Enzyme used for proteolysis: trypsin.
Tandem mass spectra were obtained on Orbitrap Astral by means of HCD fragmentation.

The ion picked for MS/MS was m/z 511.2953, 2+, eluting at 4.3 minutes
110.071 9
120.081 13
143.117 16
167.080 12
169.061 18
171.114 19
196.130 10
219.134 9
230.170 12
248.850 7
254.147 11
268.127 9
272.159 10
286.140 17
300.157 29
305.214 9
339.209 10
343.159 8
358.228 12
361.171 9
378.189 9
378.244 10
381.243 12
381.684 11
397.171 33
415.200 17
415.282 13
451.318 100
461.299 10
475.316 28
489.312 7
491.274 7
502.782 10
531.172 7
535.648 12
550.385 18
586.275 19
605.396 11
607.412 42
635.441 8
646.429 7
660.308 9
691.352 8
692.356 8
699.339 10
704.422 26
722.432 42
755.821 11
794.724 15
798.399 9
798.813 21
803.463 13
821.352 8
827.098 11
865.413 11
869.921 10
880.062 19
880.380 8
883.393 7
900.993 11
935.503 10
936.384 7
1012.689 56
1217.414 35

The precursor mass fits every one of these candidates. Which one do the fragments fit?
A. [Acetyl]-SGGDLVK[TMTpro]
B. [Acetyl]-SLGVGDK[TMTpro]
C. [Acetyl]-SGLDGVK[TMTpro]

Choose C, [Acetyl]-SGLDGVK[TMTpro]. The b and y ion matches total 2 for A, 3 for B and 5 for C.

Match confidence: firm
Fragment ions:
y1+ +K[TMTpro]: 451.318
y2+ +V: 550.385
y3+ +G: 607.412
y4+ +D: 722.432
b3+ +[Acetyl]-SGL: 300.157
y4-H2O+: 704.422
b2-H2O+: 169.061
b4-H2O+: 397.171
a3+: 272.159
prec-NH3++: 502.782
GLD internal: 286.140
GLDG internal: 343.159
cleaved tag: 305.214